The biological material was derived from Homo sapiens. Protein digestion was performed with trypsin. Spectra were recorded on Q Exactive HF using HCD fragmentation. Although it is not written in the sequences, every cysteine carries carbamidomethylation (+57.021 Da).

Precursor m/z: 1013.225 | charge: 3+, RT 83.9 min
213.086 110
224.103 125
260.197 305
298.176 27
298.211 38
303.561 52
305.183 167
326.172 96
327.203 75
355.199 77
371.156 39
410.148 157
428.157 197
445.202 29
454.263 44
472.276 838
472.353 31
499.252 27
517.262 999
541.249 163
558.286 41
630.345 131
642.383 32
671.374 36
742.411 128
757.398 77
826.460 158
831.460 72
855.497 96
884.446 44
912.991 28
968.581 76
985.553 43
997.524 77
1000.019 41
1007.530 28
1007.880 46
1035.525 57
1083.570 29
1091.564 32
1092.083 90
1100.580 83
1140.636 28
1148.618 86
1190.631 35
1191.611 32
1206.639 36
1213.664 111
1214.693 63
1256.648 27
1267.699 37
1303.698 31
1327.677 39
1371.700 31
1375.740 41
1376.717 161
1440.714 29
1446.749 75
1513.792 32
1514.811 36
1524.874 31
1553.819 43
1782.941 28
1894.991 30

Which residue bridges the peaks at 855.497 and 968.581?
The interval measures 113.084 and matches leucine or isoleucine (L/I), residue mass 113.084.

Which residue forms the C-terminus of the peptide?
The residue is lysine (K).

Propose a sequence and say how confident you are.
AIISNKDILATN[+0.9840]GVIHYIDELLIPDSAK 0.95

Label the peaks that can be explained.
ion	m/z
internal PD	213.086
b3	298.211
y3	305.183
internal IPD	326.172
internal PDSA	371.156
internal SNKD	445.202
y5-18	499.252
y5	517.262
y6	630.345
b7	742.411
y13^2	757.398
b16^2	831.460
b8	855.497
b17^2	912.991
b9	968.581
y9	985.553
y18^2	1000.019
prec-17^3	1007.530
y19^2	1035.525
y10-17	1083.570
b20^2	1091.564
y20^2	1092.083
y10	1100.580
y21^2	1148.618
y11	1213.664
y12	1376.717
y13	1513.792
b15	1524.874
y16	1782.941

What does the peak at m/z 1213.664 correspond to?
m/z 1213.664 = y11; the last 11 residues (IDELLIPDSAK), charge 1+.